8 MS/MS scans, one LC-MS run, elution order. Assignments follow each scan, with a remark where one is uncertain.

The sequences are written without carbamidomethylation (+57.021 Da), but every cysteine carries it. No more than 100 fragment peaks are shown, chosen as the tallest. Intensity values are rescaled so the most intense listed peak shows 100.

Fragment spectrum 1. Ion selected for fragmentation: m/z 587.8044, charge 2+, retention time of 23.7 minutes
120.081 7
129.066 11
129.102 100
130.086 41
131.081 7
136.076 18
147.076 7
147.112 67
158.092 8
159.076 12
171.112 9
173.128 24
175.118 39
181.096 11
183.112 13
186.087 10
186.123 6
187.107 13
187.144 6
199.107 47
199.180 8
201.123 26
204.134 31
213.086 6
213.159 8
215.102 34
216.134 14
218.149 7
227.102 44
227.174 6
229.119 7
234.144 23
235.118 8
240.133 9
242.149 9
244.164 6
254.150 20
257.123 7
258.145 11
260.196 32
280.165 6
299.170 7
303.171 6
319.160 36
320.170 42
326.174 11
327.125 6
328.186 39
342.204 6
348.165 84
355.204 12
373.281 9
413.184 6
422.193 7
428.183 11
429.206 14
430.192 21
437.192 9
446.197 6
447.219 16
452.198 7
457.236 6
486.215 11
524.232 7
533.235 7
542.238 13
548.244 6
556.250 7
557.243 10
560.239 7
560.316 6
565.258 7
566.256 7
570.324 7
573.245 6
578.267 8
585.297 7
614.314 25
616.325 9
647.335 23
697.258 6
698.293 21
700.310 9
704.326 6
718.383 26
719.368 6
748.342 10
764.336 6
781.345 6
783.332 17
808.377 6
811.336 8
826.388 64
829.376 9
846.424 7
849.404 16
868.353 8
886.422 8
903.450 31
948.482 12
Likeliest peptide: ASLGQASIQN[Deamidated]GK
Chance of being right: 0.99
Fragment ions: {"129.102": "y1-H2O", "130.086": "y1-NH3", "131.081": "a2", "147.112": "y1", "159.076": "b2", "186.123": "y2-H2O", "187.107": "y2-NH3", "204.134": "y2", "240.133": "internal SLG-H2O", "244.164": "a3", "254.150": "b3-H2O", "257.123": "internal GQA", "258.145": "internal SLG", "299.170": "internal LGQ", "319.160": "y3", "429.206": "y4-H2O", "430.192": "y4-NH3", "447.219": "y4", "457.236": "b5", "647.335": "y6", "846.424": "y8", "886.422": "y9-NH3", "903.450": "y9"}

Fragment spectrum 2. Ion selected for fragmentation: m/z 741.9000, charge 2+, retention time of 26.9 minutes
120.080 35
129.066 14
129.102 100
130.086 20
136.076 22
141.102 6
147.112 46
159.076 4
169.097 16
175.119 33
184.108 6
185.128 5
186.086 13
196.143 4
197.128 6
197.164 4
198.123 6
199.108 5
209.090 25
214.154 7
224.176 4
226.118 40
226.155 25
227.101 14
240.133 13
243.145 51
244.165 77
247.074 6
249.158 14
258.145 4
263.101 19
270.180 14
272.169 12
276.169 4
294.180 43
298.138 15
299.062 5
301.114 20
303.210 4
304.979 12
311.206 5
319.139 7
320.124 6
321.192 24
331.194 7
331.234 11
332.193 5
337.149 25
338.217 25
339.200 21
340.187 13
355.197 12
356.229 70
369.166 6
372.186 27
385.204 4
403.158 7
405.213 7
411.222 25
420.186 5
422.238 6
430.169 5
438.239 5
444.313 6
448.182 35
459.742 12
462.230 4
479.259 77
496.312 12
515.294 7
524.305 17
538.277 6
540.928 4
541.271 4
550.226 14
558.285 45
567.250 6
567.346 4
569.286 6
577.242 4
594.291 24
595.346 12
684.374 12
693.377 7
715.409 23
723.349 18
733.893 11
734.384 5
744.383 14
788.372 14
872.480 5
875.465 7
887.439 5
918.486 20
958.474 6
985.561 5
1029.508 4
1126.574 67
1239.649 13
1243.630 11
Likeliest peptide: NKLPAAVTEPEANK with an M+1 precursor
Chance of being right: 0.99
Fragment ions: {"129.102": "y1-H2O", "130.086": "y1-NH3", "147.112": "y1", "226.118": "b2-NH3", "240.133": "internal PAA", "243.145": "b2", "298.138": "internal PEA", "332.193": "y3", "338.217": "b3-H2O", "339.200": "b3-NH3", "356.229": "b3", "541.271": "y5-NH3", "558.285": "y5", "569.286": "internal PAAVTE", "595.346": "b6", "684.374": "y13(2+)", "788.372": "y7", "887.439": "y8", "958.474": "y9", "1029.508": "y10", "1126.574": "y11", "1239.649": "y12"}

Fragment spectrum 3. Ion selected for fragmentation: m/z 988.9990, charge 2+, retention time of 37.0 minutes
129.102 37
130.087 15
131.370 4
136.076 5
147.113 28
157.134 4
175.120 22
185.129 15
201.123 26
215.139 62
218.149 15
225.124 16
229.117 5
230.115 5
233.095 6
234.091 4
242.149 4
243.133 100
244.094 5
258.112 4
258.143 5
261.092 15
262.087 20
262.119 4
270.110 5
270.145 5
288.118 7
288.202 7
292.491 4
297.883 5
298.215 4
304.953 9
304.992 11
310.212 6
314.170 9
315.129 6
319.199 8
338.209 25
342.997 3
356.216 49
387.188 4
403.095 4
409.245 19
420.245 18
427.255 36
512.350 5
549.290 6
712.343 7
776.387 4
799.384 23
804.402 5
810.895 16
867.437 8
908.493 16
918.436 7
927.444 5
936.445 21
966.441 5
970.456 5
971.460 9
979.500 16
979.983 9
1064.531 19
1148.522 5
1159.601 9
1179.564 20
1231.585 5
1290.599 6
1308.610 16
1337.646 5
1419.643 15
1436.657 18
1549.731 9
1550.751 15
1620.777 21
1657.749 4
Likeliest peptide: ELIALQEDKHSYETTAK with an M+1 precursor
Chance of being right: 0.99
Fragment ions: {"129.102": "y1-H2O", "130.087": "y1-NH3", "136.076": "imm Y", "147.113": "y1", "157.134": "internal IA-CO", "185.129": "internal IA", "201.123": "y2-NH3", "215.139": "a2", "218.149": "y2", "225.124": "b2-H2O", "242.149": "internal LQ", "243.133": "b2", "319.199": "y3", "338.209": "b3-H2O", "356.216": "b3", "409.245": "b4-H2O", "420.245": "y4", "427.255": "b4", "549.290": "y5", "712.343": "y6", "799.384": "y7", "810.895": "y14(2+)", "867.437": "y15(2+)", "918.436": "y8-H2O", "936.445": "y8", "979.500": "precursor-H2O(2+)", "979.983": "precursor-NH3(2+)", "1064.531": "y9", "1159.601": "b10-H2O", "1179.564": "y10", "1290.599": "y11-H2O", "1308.610": "y11", "1419.643": "y12-NH3", "1436.657": "y12", "1549.731": "y13", "1620.777": "y14"}

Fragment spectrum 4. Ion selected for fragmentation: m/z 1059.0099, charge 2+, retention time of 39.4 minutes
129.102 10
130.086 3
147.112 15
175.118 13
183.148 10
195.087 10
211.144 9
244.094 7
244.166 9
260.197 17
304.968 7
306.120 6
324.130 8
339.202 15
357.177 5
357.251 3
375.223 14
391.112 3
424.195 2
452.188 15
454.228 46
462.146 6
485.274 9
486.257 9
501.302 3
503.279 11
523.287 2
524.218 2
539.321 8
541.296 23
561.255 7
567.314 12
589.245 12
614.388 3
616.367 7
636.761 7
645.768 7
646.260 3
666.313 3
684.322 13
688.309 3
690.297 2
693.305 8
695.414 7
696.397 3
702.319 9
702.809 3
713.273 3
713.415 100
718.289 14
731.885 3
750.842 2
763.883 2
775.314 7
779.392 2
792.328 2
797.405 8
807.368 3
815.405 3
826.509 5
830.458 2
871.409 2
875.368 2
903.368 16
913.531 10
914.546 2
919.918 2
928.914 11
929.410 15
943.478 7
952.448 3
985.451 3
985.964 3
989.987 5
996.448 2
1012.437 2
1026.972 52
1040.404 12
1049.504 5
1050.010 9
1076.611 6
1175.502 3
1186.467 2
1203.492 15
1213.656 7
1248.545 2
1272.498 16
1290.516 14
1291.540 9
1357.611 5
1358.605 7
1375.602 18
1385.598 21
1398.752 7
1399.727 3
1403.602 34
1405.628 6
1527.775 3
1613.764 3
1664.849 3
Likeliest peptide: HGEQHEGQHYSIPLQDLK with an M+1 precursor
Chance of being right: 0.99
Fragment ions: {"129.102": "y1-H2O", "130.086": "y1-NH3", "147.112": "y1", "183.148": "internal IP-CO", "195.087": "b2", "211.144": "internal IP", "244.094": "internal QD", "260.197": "y2", "306.120": "b3-H2O", "324.130": "b3", "339.202": "internal PLQ", "357.177": "internal LQD", "375.223": "y3", "424.195": "a4", "452.188": "b4", "454.228": "internal PLQD", "485.274": "y4-H2O", "486.257": "y4-NH3", "503.279": "y4", "561.255": "a5", "567.314": "internal PLQDL", "589.245": "b5", "616.367": "y5", "636.761": "b11-H2O(2+)", "645.768": "b11(2+)", "690.297": "a6", "693.305": "b12-H2O(2+)", "695.414": "y6-H2O", "696.397": "y6-NH3", "702.319": "b12(2+)", "713.415": "y6", "718.289": "b6", "750.842": "b13(2+)", "775.314": "b7", "807.368": "b14(2+)", "826.509": "y7", "871.409": "b15(2+)", "875.368": "a8", "903.368": "b8", "913.531": "y8", "919.918": "b16-H2O(2+)", "928.914": "b16(2+)", "929.410": "b16(2+) 13C", "985.451": "b17(2+)", "989.987": "y17(2+)", "1049.504": "precursor-H2O(2+)", "1050.010": "precursor-NH3(2+)", "1076.611": "y9", "1175.502": "a10", "1186.467": "b10-NH3", "1203.492": "b10", "1213.656": "y10", "1272.498": "b11-H2O", "1290.516": "b11", "1385.598": "b12-H2O", "1398.752": "y12", "1403.602": "b12", "1527.775": "y13", "1613.764": "b14", "1664.849": "y14"}

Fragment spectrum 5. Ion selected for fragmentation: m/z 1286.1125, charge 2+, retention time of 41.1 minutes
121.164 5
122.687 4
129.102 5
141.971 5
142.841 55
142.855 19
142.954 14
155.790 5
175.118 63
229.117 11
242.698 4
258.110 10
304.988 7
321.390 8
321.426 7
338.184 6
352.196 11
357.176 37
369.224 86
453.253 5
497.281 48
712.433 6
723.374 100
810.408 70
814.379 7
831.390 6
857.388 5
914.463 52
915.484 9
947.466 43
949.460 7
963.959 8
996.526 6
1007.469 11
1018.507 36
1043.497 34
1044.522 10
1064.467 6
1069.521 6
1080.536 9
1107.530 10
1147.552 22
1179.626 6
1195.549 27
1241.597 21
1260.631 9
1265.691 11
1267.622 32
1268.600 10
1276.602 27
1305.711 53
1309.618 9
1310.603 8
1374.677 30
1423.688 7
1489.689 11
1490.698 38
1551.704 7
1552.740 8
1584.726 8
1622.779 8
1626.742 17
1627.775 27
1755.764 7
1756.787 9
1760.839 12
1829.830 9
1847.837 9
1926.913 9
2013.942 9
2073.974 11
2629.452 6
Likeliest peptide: VEQLSSGLEHDNLEAHSPEQPPR with an M+2 precursor
Chance of being right: 0.70
Runners-up: VEQLSSGLEHDN[Deamidated]LEAHSPEQPPR with an M+1 precursor, 0.30
Either deamidation, or the instrument picked a heavier isotope.
Fragment ions (top candidate): {"175.118": "y1", "229.117": "b2", "258.110": "internal EQ", "352.196": "y3-NH3", "357.176": "b3", "369.224": "y3", "497.281": "y4", "723.374": "y6", "810.408": "y7", "947.466": "y8", "963.959": "b18-NH3(2+)", "1018.507": "y9", "1080.536": "b10", "1147.552": "y10", "1195.549": "b11", "1260.631": "y11", "1276.602": "precursor-NH3(2+)", "1309.618": "b12", "1374.677": "y12", "1489.689": "y13", "1490.698": "y13 13C", "1551.704": "b14", "1622.779": "b15", "1626.742": "y14", "1829.830": "b17-NH3", "1926.913": "b18-NH3"}

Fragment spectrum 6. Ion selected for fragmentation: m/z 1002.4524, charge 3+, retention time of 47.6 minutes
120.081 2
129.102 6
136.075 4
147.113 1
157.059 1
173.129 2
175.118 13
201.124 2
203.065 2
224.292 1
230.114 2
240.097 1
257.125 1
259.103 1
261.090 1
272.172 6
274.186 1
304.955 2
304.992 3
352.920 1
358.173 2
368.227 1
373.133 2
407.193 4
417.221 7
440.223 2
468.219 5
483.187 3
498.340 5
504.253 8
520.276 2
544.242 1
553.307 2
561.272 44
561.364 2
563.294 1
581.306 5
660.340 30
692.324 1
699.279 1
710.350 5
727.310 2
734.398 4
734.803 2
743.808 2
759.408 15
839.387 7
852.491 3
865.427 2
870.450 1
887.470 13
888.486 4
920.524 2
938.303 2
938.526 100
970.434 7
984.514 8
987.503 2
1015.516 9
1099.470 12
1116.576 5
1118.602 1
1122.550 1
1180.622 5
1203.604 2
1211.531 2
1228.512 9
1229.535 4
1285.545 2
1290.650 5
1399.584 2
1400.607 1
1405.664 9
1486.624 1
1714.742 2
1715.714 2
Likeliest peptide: ATSAHLEEMEEGNSLDSSTQQVVGSGGQR with an M+1 precursor
Chance of being right: 0.99
Fragment ions: {"173.129": "internal SL-CO", "175.118": "y1", "201.124": "internal SL", "203.065": "internal DS", "230.114": "internal TQ", "257.125": "internal QQ", "259.103": "internal GNS", "261.090": "internal EM", "358.173": "internal TQQ", "417.221": "y4", "440.223": "a5", "468.219": "b5", "504.253": "y5", "544.242": "y6-NH3", "553.307": "a6", "561.272": "y6", "563.294": "b6-H2O", "581.306": "b6", "660.340": "y7", "692.324": "b7-H2O", "710.350": "b7", "734.803": "b14-H2O(2+)", "743.808": "b14(2+)", "759.408": "y8", "839.387": "b8", "870.450": "y9-NH3", "887.470": "y9", "970.434": "b9", "1015.516": "y10", "1099.470": "b10", "1116.576": "y11", "1203.604": "y12", "1228.512": "b11", "1285.545": "b12", "1290.650": "y13", "1399.584": "b13", "1405.664": "y14", "1486.624": "b14", "1714.742": "b16"}

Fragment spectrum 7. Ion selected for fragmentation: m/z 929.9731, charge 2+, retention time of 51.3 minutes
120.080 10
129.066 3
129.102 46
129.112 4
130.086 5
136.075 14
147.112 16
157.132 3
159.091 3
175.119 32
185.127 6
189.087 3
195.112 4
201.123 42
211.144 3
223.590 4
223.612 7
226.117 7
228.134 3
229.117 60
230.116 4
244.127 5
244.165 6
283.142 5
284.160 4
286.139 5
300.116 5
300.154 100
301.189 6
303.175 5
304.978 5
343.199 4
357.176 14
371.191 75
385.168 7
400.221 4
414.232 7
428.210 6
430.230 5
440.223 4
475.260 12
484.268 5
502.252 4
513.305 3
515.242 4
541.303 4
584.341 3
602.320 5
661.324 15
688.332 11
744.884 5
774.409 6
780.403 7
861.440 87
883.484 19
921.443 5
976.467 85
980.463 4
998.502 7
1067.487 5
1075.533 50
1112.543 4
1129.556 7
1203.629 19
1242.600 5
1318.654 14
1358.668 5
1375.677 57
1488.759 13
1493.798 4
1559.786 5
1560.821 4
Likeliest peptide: DLAALGDKVN[Deamidated]SLGETAQR
Chance of being right: 0.99
Fragment ions: {"129.112": "imm R", "157.132": "internal LA-CO", "175.119": "y1", "185.127": "internal LA", "201.123": "a2", "229.117": "b2", "244.127": "internal DK", "286.139": "internal LGD", "300.154": "b3", "303.175": "y2", "343.199": "a4", "357.176": "internal ALGD", "371.191": "b4", "400.221": "internal GDKV", "414.232": "internal LGDK", "430.230": "internal KVN[Deamidated]S", "475.260": "y4", "602.320": "y11(2+)", "661.324": "y6", "744.884": "y14(2+)", "774.409": "y7", "780.403": "y15(2+)", "861.440": "y8", "883.484": "b9", "976.467": "y9", "998.502": "b10", "1075.533": "y10", "1203.629": "y11", "1318.654": "y12", "1375.677": "y13", "1488.759": "y14", "1559.786": "y15"}

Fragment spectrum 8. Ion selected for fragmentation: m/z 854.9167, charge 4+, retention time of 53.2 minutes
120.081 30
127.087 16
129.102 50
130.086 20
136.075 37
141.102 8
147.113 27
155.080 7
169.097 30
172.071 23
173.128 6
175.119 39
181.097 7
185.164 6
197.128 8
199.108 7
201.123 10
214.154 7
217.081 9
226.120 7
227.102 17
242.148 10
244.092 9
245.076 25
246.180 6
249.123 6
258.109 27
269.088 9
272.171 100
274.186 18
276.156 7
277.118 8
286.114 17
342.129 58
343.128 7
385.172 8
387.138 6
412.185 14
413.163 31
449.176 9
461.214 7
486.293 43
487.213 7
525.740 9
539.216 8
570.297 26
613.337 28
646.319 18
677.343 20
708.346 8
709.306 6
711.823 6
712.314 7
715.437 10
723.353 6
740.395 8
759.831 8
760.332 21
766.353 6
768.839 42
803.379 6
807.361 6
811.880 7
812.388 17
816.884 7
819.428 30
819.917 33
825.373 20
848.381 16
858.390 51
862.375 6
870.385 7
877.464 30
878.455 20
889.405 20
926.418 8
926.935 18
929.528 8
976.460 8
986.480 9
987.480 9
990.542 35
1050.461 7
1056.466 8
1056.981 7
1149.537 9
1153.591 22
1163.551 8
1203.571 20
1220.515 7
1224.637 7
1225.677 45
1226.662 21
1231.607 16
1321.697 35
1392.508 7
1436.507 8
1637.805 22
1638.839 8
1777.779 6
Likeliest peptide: ESVHMTVHELGSDNLQPEDAPAQDVTKPLEK with an M+2 precursor
Chance of being right: 0.99
Fragment ions: {"129.102": "y1-H2O", "130.086": "y1-NH3", "147.113": "y1", "217.081": "b2", "272.171": "y7(3+)", "276.156": "y2", "342.129": "internal PED", "413.163": "internal PEDA", "461.214": "b8(2+)", "486.293": "y4", "525.740": "b9(2+)", "613.337": "y11(2+)", "711.823": "b13(2+)", "715.437": "y6", "759.831": "b14-H2O(2+)", "760.332": "b14-NH3(2+)", "766.353": "b7-H2O", "768.839": "b14(2+)", "816.884": "b15-NH3(2+)", "819.428": "y15(2+)", "825.373": "b15(2+)", "889.405": "b16(2+)", "929.528": "y8", "1050.461": "b9", "1163.551": "b10", "1225.677": "y11"}

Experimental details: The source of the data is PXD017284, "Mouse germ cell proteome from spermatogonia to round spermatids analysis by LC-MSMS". Organism: Mus musculus. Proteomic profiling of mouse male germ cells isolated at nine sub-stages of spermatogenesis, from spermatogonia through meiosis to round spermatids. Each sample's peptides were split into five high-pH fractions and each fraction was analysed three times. Conditions of this sample: material: male germ cells; fraction: fraction 1. The digest was prepared with trypsin. Setup: Q Exactive HF, HCD.